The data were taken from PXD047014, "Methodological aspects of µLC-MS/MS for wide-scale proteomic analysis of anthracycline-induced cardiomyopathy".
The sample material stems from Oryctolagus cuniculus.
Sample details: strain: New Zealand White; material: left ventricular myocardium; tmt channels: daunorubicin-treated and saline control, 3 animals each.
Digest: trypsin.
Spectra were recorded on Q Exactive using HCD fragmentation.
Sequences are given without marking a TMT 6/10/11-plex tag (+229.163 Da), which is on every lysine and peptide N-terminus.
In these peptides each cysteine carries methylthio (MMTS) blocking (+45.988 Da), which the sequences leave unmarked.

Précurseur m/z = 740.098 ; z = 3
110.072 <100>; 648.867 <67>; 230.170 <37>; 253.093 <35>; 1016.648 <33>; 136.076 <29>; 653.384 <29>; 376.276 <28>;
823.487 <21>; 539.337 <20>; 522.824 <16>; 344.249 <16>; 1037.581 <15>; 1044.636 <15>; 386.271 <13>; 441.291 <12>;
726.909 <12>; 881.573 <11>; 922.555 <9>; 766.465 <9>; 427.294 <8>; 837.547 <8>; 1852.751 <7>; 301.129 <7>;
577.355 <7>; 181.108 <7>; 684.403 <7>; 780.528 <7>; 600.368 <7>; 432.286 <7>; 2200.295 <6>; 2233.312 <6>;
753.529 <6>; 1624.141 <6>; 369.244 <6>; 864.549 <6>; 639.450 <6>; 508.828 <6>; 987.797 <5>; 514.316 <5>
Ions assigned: y1 376.276 | y2 539.337 | y3 653.384 | y4 766.465 | y5 823.487 | y6 922.555 | y7 1037.581 | b1 386.271 | b5 780.528 | b6 881.573 | b6++ 441.291 | b7 1044.636 | b7++ 522.824 | b9++ 648.867 | b11++ 726.909 | b6-NH3 864.549 | b6-H2O++ 432.286 | b7-NH3++ 514.316 | a7 1016.648 | internal-HD 253.093 | internal-YH 301.129 | imm(H) 110.072 | imm(Y) 136.076 | tag ion 230.170
Top hit: RPAILTYHDVGLNYK
Match confidence: 99%
Mods: only the fixed ones; Elemental formula: C97[13C]8H166N24[15N]2O26; Intensity explained: 83%; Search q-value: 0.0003; Protein match: Protein NDRG2 (NDRG2, A0A5F9CRD1); Residues: 131-145; Taxon: Oryctolagus cuniculus; Order not shown by the fragments: P2-L5